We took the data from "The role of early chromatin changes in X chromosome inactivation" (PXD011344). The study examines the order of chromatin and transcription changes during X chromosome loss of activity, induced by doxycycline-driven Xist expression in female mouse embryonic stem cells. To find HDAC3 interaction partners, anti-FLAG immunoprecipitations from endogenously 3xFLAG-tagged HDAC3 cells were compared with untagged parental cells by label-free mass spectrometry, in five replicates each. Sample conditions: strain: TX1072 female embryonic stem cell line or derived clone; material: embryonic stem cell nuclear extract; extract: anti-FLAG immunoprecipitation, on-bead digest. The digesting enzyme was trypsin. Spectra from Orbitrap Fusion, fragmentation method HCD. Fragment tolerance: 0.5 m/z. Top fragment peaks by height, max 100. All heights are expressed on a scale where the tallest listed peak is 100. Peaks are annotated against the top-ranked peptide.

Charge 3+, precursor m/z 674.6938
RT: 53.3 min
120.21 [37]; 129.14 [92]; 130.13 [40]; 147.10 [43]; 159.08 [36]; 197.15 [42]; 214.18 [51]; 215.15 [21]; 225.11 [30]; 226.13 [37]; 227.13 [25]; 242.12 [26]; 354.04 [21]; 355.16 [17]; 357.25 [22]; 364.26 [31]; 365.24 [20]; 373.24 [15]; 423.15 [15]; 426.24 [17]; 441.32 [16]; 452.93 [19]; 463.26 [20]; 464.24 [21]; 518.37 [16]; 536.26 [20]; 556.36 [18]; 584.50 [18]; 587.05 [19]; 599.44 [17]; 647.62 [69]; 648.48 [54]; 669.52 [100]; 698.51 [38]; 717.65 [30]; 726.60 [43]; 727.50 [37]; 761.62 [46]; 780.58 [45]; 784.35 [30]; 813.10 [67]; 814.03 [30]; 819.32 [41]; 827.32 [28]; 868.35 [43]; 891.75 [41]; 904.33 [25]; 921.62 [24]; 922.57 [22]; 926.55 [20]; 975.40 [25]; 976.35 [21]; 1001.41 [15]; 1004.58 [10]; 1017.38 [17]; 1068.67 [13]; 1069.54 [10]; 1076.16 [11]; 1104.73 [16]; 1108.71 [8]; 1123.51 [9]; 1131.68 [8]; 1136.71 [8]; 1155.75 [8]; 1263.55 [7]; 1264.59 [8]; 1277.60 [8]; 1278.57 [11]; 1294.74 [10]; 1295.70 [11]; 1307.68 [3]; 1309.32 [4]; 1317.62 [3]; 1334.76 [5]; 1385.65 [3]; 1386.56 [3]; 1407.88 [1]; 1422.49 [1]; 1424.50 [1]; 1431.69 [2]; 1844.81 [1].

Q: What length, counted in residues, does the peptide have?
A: A total of 19 residues.

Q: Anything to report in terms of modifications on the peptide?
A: No.

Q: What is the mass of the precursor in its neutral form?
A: Evaluating 3 × (m/z − 1.00728) gives 2021.060 Da.

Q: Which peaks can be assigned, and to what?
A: 147.10 y_1, 357.25 y_3, 784.35 y_8, 921.62 y_9, 1068.67 y_10, 647.62 y_12++, 726.60 y_14++, 242.12 b_2, 761.62 b_14++, 129.14 y_1-H2O, 225.11 b_2-NH3, 354.04 b_3-NH3, 441.32 b_4-NH3, 1307.68 b_12-H2O, 214.18 a_2, 426.24 y_4-H2O or y_12-H2O+++, 120.21 Imm-F, 1069.54 y_10 isotope

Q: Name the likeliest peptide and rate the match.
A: QLESIGTPQFHSPVGSPLK 0.99

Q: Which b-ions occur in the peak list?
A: b2 and b14.

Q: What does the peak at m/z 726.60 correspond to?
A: The ion y_14++ gives the peak at m/z 726.60; it corresponds to the last 14 residues (GTPQFHSPVGSPLK), charge 2+.

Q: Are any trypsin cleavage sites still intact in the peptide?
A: There are none.

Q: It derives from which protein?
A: Mitogen-activated protein kinase 6 (Mapk6, Q61532), residues 672 to 690.